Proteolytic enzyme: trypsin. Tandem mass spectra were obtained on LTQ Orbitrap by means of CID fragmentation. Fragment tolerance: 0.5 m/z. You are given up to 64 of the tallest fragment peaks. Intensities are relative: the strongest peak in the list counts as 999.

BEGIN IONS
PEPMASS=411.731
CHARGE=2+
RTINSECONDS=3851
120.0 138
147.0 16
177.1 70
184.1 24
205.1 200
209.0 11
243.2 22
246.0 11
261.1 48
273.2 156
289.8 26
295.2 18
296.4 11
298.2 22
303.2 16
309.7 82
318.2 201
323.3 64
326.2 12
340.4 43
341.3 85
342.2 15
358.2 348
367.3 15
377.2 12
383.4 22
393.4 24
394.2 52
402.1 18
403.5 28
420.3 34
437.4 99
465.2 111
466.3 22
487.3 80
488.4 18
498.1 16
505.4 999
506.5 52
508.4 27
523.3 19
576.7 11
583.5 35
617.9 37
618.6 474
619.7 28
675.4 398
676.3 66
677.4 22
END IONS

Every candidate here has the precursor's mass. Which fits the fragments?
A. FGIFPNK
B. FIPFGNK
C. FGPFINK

A, FGIFPNK. Matched ions (b and y): 10 for A, 8 for B and 7 for C.

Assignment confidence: secure
Peak annotations: 505.4 [y4], 618.6 [y5], 675.4 [y6], 358.2 [y3], 318.2 [b3], 205.1 [b2], 465.2 [b4], 309.7 [y5^2+], 487.3 [y4-H2O], 177.1 [a2], 506.5 [y4 13C], 261.1 [y2], 619.7 [y5 13C], 466.3 [b4 13C], 243.2 [y2-H2O], 488.4 [y4-H2O 13C]